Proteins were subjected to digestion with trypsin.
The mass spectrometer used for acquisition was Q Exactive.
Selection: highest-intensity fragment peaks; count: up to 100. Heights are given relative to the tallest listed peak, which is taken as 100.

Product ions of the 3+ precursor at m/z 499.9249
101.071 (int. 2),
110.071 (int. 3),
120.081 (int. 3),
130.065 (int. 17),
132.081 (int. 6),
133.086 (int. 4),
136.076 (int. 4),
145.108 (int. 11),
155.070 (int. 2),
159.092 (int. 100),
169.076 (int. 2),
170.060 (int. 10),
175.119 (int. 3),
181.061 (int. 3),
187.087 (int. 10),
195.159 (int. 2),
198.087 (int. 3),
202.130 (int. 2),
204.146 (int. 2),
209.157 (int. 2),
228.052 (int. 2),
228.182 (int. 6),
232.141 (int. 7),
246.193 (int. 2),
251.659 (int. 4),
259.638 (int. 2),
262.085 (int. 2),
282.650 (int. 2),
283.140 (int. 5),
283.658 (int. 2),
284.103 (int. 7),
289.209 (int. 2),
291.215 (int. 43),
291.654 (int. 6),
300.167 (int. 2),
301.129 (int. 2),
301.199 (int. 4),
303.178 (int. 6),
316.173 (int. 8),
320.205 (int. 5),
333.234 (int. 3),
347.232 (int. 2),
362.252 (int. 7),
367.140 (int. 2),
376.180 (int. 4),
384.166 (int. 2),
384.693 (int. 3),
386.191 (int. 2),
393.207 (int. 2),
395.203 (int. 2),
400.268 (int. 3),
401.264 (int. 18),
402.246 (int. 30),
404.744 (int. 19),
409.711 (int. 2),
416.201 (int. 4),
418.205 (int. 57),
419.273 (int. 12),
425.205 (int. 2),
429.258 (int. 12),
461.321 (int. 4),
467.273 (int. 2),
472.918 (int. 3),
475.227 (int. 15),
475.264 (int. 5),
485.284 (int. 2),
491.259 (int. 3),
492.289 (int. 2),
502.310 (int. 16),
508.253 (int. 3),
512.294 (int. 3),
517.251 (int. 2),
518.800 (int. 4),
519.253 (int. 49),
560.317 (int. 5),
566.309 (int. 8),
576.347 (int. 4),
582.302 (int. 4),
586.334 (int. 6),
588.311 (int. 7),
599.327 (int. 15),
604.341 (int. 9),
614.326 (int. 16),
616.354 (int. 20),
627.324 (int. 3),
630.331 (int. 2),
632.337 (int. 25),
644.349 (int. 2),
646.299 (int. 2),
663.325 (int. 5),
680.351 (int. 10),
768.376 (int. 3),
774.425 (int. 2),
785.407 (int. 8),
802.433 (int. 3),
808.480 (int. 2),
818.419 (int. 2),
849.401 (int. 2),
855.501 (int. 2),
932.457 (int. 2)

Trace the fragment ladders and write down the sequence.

At charge 3+, a precursor m/z of 499.9249 gives a neutral mass of 1496.753 Da.

For the y series, read from the C-terminus and start from water plus a proton (19.018):
y1 291.215: +272.197 = K(+144.10)
y2 419.273: +128.058 = Q
y3 566.309: +147.036 = M(+15.99)
y4 680.351: +114.042 = N
MH+ - last y ion: 817.41 = a stretch that the mass alone does not identify

b ions read from the N-terminal end; the starting point is a proton (1.007):
b1 232.141: +231.134 = S with the terminal +144.10
b2 303.178: +71.037 = A
b3 418.205: +115.027 = D
b4 519.253: +101.048 = T
b5 632.337: +113.084 = L/I
b6 818.419: +186.082 = W
b7 932.457: +114.038 = N
From the end of the b ladder to the whole peptide (MH+, less water): 547.29 = a stretch that the mass alone does not identify

Peptide match (itraq4)-SADTLWNM(ox)QK(itraq4); calc. mass 1496.754 Da. Caveat: nothing in these steps tells L from I.

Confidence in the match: 99%
Peak labels: imm. Q = 101.071, tag ion = 145.108, imm. W = 159.092, a1 = 204.146, b1 = 232.141, y3-CH4SO++ = 251.659, int NM(ox) = 262.085, y3++ = 283.658, y1 = 291.215, int WN = 301.129, b2 = 303.178, y2-H2O = 401.264, y2-NH3 = 402.246, b3 = 418.205, y2 = 419.273, y5-NH3++ = 425.205, a4 = 491.259, y3-CH4SO = 502.310, b4 = 519.253, y3 = 566.309, a5 = 604.341, b5-H2O = 614.326, y4-CH4SO = 616.354, b5 = 632.337, y4-NH3 = 663.325, y4 = 680.351, y5-CH4SO = 802.433, b6 = 818.419, y5-NH3 = 849.401, b7 = 932.457